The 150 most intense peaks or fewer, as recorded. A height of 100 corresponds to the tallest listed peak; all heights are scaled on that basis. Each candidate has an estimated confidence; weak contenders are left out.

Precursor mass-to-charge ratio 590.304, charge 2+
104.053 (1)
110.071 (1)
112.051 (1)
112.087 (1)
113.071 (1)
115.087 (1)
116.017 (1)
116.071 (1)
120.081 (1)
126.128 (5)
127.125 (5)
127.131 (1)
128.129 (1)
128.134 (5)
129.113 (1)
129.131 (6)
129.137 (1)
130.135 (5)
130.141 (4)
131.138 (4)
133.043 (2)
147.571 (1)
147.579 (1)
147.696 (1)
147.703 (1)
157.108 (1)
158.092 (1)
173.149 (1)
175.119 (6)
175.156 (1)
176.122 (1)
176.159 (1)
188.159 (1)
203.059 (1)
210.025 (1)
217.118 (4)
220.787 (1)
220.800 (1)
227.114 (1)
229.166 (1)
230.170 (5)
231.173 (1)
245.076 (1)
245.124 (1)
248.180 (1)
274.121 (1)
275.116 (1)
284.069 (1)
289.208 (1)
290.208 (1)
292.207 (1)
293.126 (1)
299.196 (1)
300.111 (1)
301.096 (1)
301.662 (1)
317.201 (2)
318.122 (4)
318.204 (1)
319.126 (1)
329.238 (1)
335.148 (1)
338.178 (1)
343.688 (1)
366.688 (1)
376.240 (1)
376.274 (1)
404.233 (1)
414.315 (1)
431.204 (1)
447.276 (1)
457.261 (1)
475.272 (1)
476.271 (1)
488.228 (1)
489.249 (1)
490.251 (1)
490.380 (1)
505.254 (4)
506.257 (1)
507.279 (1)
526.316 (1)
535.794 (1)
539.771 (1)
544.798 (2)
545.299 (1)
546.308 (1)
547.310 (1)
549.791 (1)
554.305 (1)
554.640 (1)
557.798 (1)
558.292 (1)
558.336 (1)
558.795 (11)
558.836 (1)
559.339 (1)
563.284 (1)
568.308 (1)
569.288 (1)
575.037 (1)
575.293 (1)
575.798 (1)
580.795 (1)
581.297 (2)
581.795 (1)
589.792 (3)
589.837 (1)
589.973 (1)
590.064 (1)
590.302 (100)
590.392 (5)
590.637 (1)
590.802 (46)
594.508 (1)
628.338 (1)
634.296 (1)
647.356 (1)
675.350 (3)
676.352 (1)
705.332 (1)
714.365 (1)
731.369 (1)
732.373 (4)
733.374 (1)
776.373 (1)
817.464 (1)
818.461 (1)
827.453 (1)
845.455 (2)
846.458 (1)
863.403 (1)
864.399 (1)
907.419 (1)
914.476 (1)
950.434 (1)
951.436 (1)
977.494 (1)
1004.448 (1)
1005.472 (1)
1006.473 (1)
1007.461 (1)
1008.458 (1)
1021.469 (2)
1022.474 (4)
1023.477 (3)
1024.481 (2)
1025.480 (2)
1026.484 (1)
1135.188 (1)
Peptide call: [+229.1629]-SSAAEGLC[+57.0215]R - 99%
Chemical formula: C44[13C]4H83N14[15N]O17S
Monoisotopic mass: 1178.5917 Da
Explained intensity: 77%
Cleavages seen: 8 of 8
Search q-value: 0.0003
Order taken from the database: none
Peak labels: 112.087 is imm. R-NH3; 126.128 is reporter; 127.125 is reporter; 127.131 is reporter; 128.129 is reporter; 128.134 is reporter; 129.113 is imm. R; 129.131 is reporter; 129.137 is reporter; 130.135 is reporter; 130.141 is reporter; 131.138 is reporter; 133.043 is imm. C(cam); 157.108 is y1-H2O; 158.092 is y1-NH3; 175.119 is y1; 176.122 is y1 iso1; 230.170 is tag ion; 231.173 is tag ion iso1; 274.121 is internal LC[+57.0215]; 289.208 is a1; 290.208 is a1 iso1; 317.201 is b1; 318.122 is y2-NH3; 318.204 is b1 iso1; 319.126 is y2-NH3 iso1; 335.148 is y2; 376.240 is a2; 404.233 is b2; 431.204 is y3-NH3; 447.276 is a3; 457.261 is b3-H2O; 475.272 is b3; 476.271 is b3 iso1; 488.228 is y4-NH3; 505.254 is y4; 506.257 is y4 iso1; 546.308 is b4; 547.310 is b4 iso1; 581.297 is precursor-H2O²⁺; 581.795 is precursor-H2O²⁺ iso1; 590.302 is precursor²⁺; 590.802 is precursor²⁺ iso1; 634.296 is y5; 647.356 is a5; 675.350 is b5; 676.352 is b5 iso1; 705.332 is y6; 714.365 is b6-H2O; 732.373 is b6; 733.374 is b6 iso1; 776.373 is y7; 817.464 is a7; 818.461 is a7 iso1; 845.455 is b7; 846.458 is b7 iso1; 863.403 is y8; 864.399 is y8 iso1

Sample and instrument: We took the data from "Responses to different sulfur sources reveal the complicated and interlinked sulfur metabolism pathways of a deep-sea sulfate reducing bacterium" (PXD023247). The sample derives from Oceanidesulfovibrio marinus. Conditions of this sample: run type: fraction series; strain: CS1; material: cells. The proteins were cleaved with trypsin. Run on Q Exactive Plus, fragmented with HCD.